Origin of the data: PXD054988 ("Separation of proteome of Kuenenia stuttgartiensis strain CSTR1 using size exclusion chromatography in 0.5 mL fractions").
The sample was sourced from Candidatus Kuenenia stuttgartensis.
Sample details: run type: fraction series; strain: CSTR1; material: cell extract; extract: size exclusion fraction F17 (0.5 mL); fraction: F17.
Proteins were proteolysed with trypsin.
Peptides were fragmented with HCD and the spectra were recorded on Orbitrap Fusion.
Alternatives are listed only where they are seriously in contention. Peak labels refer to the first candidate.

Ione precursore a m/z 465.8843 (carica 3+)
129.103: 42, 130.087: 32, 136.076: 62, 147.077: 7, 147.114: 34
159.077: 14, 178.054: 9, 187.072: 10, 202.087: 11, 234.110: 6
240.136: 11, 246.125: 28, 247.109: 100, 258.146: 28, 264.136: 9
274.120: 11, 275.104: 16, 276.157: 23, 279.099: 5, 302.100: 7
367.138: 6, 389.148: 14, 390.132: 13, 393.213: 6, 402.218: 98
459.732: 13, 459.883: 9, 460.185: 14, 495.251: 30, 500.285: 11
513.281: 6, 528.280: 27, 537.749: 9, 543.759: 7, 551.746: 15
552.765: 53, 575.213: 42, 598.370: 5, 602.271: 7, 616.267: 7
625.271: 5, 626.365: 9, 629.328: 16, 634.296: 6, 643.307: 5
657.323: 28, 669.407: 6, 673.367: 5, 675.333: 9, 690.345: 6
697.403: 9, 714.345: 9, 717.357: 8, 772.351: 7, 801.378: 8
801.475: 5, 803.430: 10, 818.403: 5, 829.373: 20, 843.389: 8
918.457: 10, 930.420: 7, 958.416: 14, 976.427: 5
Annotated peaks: 147.114 -> y1; 276.157 -> y2; 690.345 -> y5; 803.430 -> y6; 402.218 -> y6++; 918.457 -> y7; 459.732 -> y7++; 495.251 -> y8++; 552.765 -> y9++; 634.296 -> y10++; 625.271 -> b10++; 129.103 -> y1-H2O; 130.087 -> y1-NH3; 258.146 -> y2-H2O; 393.213 -> y6-H2O++; 543.759 -> y9-H2O++; 274.120 -> b2-H2O; 275.104 -> b2-NH3; 389.148 -> b3-H2O; 390.132 -> b3-NH3; 460.185 -> b4-H2O; 575.213 -> b5-H2O; 551.746 -> b9-H2O++; 616.267 -> b10-H2O++; 264.136 -> a2; 459.883 -> parent-H2O+++; 159.077 -> int. DA-CO; 187.072 -> int. DA; 279.099 -> int. YD; 302.100 -> int. DAD; 528.280 -> int. LREE; 136.076 -> imm. Y
Ranked matches: {"QYDADLREEEK": 0.99}
Mods: none
Monoisotopic mass: 1394.6314 Da
Matched intensity: 63%
Cleavages seen: 8 of 10
Observed mass: 1394.631 Da
Residues the ladder does not order: R7-E9